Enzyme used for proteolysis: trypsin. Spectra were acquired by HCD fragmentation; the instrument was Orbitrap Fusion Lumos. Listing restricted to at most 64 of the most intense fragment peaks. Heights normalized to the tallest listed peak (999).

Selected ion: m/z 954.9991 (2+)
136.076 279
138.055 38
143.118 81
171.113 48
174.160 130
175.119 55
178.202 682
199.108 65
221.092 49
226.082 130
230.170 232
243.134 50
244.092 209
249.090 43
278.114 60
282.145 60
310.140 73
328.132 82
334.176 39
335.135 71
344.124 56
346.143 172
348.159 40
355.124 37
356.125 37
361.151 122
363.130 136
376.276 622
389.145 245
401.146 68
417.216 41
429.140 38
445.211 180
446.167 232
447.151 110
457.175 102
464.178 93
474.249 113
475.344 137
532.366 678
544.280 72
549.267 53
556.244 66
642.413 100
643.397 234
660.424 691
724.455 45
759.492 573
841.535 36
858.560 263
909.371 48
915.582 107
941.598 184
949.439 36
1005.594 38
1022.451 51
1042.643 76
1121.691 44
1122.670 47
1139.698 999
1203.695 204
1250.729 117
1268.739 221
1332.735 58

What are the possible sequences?
* ENYGIEPTM[Oxidation]VVQGVK[TMT6plex], 99%

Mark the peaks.
y1 = 376.276; y2 = 475.344; y3 = 532.366; y4 = 660.424; y5 = 759.492; y6 = 858.560; y7 = 1005.594; y9 = 1203.695; y10 = 1332.735; b2 = 244.092; b4 = 464.178; y4-H2O = 642.413; y4-NH3 = 643.397; y6-NH3 = 841.535; y7-CH4SO = 941.598; y8-CH4SO = 1042.643; y9-CH4SO = 1139.698; y10-CH4SO = 1268.739; b2-H2O = 226.082; b3-H2O = 389.145; b4-H2O = 446.167; b4-NH3 = 447.151; GI-CO internal = 143.118; GI internal = 171.113; PT internal = 199.108; YG internal = 221.092; IE internal = 243.134; TM[Oxidation] internal = 249.090; NY internal = 278.114; PTM[Oxidation]-H2O internal = 328.132; YGI internal = 334.176; NYG internal = 335.135; PTM[Oxidation] internal = 346.143; TM[Oxidation]V internal = 348.159; PTM[Oxidation]V internal = 445.211; PTM[Oxidation]VV internal = 544.280; Imm-Y = 136.076; intact tag = 230.170